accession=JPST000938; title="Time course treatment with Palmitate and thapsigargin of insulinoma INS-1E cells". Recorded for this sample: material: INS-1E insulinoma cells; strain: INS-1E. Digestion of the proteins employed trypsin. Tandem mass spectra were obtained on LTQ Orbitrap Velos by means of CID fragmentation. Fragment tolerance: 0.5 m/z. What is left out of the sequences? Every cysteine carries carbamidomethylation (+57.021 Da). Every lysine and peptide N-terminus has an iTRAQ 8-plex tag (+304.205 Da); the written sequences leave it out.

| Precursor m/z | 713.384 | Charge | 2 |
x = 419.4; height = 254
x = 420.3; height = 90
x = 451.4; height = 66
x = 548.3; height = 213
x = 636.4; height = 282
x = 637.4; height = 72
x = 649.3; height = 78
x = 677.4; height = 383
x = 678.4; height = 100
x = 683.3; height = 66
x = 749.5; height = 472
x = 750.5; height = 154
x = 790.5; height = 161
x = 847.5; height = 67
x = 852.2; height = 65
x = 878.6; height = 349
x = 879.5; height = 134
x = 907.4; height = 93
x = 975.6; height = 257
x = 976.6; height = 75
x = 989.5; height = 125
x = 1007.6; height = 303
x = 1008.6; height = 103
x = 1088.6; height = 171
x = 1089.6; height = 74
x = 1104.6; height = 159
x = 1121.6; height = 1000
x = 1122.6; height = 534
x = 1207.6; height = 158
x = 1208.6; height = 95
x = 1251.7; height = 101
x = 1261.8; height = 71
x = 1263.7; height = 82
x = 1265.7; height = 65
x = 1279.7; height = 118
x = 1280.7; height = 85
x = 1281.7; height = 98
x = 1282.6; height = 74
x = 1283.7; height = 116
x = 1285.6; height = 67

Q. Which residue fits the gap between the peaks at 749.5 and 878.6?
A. The difference is 129.1, which corresponds to glutamate (E), residue mass 129.0.

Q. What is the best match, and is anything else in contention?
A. NEELGQLYR
Conf.: 99%

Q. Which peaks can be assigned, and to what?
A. 749.5: y6; 677.4: b3; 878.6: y7; 1007.6: y8; 636.4: y5; 975.6: b6; 419.4: b1; 548.3: b2; 1088.6: b7; 790.5: b4; 750.5: y6 isotope; 879.5: y7 isotope; 989.5: y8-H2O; 1008.6: y8 isotope; 1251.7: b8; 678.4: b3 isotope; 420.3: b1 isotope; 649.3: a3; 976.6: b6 isotope; 1089.6: b7 isotope; 637.4: y5 isotope; 847.5: b5; 451.4: y3

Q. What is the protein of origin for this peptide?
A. Pyridoxine-5'-phosphate oxidase (Pnpo, O88794, Rattus norvegicus), residues 188 to 196.

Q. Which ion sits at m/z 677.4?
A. The signal at m/z 677.4 corresponds to b3, namely the first 3 residues (NEE), charge 1+.

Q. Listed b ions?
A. b1, b2, b3, b4, b5, b6, b7 and b8.